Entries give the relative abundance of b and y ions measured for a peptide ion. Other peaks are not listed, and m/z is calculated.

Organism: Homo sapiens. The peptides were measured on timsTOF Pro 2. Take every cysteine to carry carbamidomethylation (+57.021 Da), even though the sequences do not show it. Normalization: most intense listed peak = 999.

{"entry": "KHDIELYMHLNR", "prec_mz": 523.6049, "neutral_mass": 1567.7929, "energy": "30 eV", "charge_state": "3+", "mz_values": [402.246,538.271,539.305,652.327,670.345,720.856,736.399,833.409,899.462,946.493,1188.619], "intensity_values": [991,999,679,879,471,751,687,456,344,336,576], "ion": ["y3+","y8++","y4+","y10++","y5+","y11++","b6+","y6+","b7+","y7+","y9+"]}

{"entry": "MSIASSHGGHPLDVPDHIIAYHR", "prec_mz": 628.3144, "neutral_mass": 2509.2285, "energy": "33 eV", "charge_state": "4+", "mz_values": [546.278,659.362,898.963,909.505,967.493,1024.532,1486.711], "intensity_values": [525,339,999,863,610,847,76], "ion": ["y4+","y5+","y16++","y7+","y17++","y8+","b15+"]}

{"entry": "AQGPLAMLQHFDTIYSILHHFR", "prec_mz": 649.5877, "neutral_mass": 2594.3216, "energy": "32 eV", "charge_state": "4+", "mz_values": [200.103,298.656,322.187,355.198,455.256,459.246,467.261,536.788,538.298,593.330,596.305,643.854,669.339,701.367,705.845,709.389,774.902,782.423,822.473,843.431,843.919,907.460,909.505,910.482,964.002,1029.523,1065.041,1072.569,1401.727], "intensity_values": [327,529,859,389,459,548,346,389,323,82,560,307,323,490,237,999,377,97,354,579,684,354,385,175,494,638,707,416,128], "ion": ["b2+","y4++","y2+","y5++","y7++","y3+","b5+","y8++","b6+","y9++","y4+","y10++","b7+","y11++","b13++","y5+","y12++","b8+","y6+","y13++","b15++","y14++","y7+","b9+","y15++","y16++","y17++","y8+","y11+"]}

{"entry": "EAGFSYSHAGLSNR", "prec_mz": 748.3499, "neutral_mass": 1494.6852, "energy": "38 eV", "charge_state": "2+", "mz_values": [289.162,546.299,617.337,754.395,841.427,950.400,1004.491,1091.523,1120.506], "intensity_values": [82,678,880,522,724,999,623,330,412], "ion": ["y2+","y5+","y6+","y7+","y8+","b9+","y9+","y10+","b11+"]}

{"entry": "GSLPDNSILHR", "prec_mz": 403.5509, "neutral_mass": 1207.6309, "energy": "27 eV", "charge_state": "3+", "mz_values": [312.178,425.262,470.225,538.346,584.267,671.299], "intensity_values": [837,302,226,999,331,540], "ion": ["y2+","y3+","b5+","y4+","b6+","b7+"]}

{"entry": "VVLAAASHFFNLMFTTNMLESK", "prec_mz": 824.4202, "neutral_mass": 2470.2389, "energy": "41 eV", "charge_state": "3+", "mz_values": [579.309,635.851,721.355,822.403,923.450,998.495,1070.519,1137.058,1157.610,1201.559], "intensity_values": [999,731,658,650,707,406,325,560,422,536], "ion": ["b11++","b12++","y6+","y7+","y8+","b18++","y9+","y20++","b11+","y10+"]}

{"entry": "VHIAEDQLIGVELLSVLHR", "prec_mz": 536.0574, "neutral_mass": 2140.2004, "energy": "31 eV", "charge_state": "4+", "mz_values": [237.135,350.219,421.256,425.262,561.835,611.362,665.325,724.446,809.446,837.531,906.468,966.573,1019.552,1122.663,1235.747], "intensity_values": [828,427,521,905,632,999,393,726,470,273,606,529,538,495,692], "ion": ["b2+","b3+","b4+","y3+","y10++","y5+","b6+","y6+","b15++","y7+","b8+","y8+","b9+","y10+","y11+"]}

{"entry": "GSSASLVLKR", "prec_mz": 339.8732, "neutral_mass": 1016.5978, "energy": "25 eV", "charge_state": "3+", "mz_values": [258.187,303.214,358.245,393.763,416.298,437.279,515.366,628.450,715.482,786.520,873.552], "intensity_values": [292,292,355,421,384,372,999,892,543,115,72], "ion": ["y4++","y2+","y6++","y7++","y3+","y8++","y4+","y5+","y6+","y7+","y8+"]}